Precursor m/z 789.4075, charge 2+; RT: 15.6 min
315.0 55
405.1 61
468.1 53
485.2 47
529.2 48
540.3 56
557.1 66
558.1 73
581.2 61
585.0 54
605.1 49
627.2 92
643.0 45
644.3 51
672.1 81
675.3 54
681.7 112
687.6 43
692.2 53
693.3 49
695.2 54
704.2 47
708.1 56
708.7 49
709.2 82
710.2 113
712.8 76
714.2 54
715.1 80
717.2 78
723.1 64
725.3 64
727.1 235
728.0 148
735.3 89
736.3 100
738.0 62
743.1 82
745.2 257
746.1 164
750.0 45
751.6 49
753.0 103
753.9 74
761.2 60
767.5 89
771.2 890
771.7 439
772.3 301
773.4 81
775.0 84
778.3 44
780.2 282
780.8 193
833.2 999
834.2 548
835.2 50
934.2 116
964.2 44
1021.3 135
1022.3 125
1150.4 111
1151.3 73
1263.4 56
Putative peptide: SQVLESTPPPHVMR
Assignment confidence: 0.99
Formula: C68H112N20O21S; Calculated mass: 1576.8032 Da; Intensity explained: 43%; Bond coverage: 8 of 13; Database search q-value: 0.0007; Protein: Inter-alpha-trypsin inhibitor heavy chain H2 (ITIH2, P19823); Taxon: Homo sapiens; Observed mass: 1576.800 Da; Termini: one end was not made by the enzyme; Residues whose order the peaks leave open: S1-Q2, P9-H11, V12-R14
Explained peaks: 315.0 b3, 405.1 y3, 529.2 a5, 557.1 b5, 627.2 b6-NH3, 644.3 b6, 681.7 y12++, 717.2 a7, 727.1 b7-H2O, 736.3 y6, 745.2 b7, 780.2 precursor-H2O++, 833.2 y7, 834.2 y7 M+1, 934.2 y8, 1021.3 y9, 1150.4 y10, 1151.3 y10 M+1, 1263.4 y11

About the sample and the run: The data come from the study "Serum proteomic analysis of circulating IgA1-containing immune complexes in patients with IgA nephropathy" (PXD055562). organism=Homo sapiens. The sample was digested using trypsin. The data come from LTQ Orbitrap Velos. The fragment scans are low resolution (about ±0.5 m/z).